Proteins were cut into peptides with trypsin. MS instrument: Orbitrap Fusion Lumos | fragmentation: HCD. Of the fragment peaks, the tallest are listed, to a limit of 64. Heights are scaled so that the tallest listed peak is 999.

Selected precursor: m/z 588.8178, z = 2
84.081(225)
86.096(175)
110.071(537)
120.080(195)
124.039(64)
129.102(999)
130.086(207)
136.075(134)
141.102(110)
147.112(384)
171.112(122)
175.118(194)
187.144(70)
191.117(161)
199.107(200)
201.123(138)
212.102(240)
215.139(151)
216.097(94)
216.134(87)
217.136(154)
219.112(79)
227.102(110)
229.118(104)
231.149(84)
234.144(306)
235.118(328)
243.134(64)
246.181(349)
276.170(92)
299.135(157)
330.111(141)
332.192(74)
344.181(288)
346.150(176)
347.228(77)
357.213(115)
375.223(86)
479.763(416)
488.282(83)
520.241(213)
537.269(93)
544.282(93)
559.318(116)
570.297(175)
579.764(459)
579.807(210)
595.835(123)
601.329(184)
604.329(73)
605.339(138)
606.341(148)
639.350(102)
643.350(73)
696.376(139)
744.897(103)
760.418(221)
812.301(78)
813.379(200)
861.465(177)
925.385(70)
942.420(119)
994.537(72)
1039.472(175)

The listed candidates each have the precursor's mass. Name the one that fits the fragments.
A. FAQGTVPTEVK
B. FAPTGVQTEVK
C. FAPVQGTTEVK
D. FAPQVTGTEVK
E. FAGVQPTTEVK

Candidate B.

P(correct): 99%
Labelled peaks:
147.11	y_1
246.18	y_2
375.22	y_3
604.33	y_5
760.42	y_7
861.47	y_8
479.76	y_9++
219.11	b_2
129.10	y_1-H2O
130.09	y_1-NH3
357.21	y_3-H2O
191.12	a_2
579.81	parent-H2O++
84.08	imm. K-NH3
120.08	imm. F